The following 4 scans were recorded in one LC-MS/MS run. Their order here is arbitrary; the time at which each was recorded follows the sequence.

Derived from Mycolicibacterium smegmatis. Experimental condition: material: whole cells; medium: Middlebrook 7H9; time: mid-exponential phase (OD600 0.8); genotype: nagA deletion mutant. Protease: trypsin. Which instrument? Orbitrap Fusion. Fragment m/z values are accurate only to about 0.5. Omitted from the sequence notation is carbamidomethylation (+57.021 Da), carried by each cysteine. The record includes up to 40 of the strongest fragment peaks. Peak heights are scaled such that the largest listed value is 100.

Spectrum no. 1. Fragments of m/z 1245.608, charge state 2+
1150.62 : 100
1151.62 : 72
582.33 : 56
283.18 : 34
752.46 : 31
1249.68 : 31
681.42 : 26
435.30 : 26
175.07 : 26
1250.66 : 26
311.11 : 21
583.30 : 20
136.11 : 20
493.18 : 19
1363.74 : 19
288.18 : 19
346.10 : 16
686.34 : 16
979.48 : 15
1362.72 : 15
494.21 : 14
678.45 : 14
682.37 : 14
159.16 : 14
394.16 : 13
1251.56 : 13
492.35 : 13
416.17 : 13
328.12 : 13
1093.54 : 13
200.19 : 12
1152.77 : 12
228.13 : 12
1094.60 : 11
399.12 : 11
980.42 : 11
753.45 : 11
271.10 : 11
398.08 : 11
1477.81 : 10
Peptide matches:
#1 FYTEDGNWDLVGNNLAVFFIR | 0.99
Peak annotations: 175.07: y1+, 288.18: y2+, 435.30: y3+, 582.33: y4+, 681.42: y5+, 752.46: y6+, 979.48: y8+, 1093.54: y9+, 1150.62: y10+, 1249.68: y11+, 1362.72: y12+, 1477.81: y13+, 311.11: b2+, 271.10: y2-NH3+, 394.16: b3-H2O+, 283.18: a2+, 136.11: Imm-Y, 159.16: Imm-W, 583.30: y4+ M+1, 682.37: y5+ M+1, 753.45: y6+ M+1, 980.42: y8+ M+1, 1151.62: y10+ M+1, 1250.66: y11+ M+1
Eluted at 109.6 min

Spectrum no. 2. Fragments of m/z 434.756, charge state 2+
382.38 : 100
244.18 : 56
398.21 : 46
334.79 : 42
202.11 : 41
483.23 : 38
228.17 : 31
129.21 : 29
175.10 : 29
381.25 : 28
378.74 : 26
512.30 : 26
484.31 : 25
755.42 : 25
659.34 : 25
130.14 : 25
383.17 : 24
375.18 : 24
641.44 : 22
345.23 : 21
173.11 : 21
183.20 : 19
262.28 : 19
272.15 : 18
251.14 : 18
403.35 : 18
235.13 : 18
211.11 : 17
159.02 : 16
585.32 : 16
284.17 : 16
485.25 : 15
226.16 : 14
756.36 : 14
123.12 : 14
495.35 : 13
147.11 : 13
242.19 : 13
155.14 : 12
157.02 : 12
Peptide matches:
#1 INFIHPK | 0.99
Peak annotations: 147.11: y1+, 244.18: y2+, 381.25: y3+, 641.44: y5+, 755.42: y6+, 228.17: b2+, 375.18: b3+, 129.21: y1-H2O+, 226.16: y2-H2O+, 211.11: b2-NH3+, 756.36: y6+ M+1
Eluted at 29.3 min

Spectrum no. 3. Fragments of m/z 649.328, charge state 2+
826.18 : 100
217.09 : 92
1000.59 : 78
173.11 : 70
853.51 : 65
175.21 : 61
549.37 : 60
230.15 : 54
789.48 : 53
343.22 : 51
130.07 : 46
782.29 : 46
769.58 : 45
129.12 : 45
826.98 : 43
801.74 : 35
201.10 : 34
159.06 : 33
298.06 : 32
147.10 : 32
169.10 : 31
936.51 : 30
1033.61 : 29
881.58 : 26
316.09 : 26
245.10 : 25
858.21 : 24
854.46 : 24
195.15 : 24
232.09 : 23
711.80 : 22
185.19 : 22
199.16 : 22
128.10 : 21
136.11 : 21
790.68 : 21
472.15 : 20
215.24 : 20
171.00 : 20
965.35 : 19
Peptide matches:
#1 VTPFAYM[+15.9949]EPVK | 0.99
Peak annotations: 147.10: y1+, 343.22: y3+, 472.15: y4+, 782.29: y6+, 853.51: y7+, 1000.59: y8+, 549.37: y9++, 201.10: b2+, 298.06: b3+, 826.18: b7+, 129.12: y1-H2O+, 173.11: a2+, 136.11: Imm-Y, 826.98: b7+ M+1, 854.46: y7+ M+1
Eluted at 49.7 min

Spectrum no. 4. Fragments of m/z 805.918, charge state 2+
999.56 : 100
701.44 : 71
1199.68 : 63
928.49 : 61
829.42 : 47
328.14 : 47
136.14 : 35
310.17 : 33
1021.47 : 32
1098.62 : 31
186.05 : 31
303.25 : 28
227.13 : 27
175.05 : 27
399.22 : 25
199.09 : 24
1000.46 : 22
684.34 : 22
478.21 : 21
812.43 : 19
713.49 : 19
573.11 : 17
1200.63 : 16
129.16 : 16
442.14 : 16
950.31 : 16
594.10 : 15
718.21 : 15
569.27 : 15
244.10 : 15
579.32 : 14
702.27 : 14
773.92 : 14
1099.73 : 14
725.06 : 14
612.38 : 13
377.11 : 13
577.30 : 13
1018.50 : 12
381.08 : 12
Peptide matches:
#1 ANPETVAVQPWDRK | 0.99
Peak annotations: 303.25: y2+, 701.44: y5+, 829.42: y6+, 928.49: y7+, 999.56: y8+, 1098.62: y9+, 1199.68: y10+, 713.49: y12++, 186.05: b2+, 612.38: b6+, 129.16: y1-H2O+, 684.34: y5-NH3+, 812.43: y6-NH3+, 702.27: y5+ M+1, 1000.46: y8+ M+1, 1099.73: y9+ M+1, 1200.63: y10+ M+1
Eluted at 38.2 min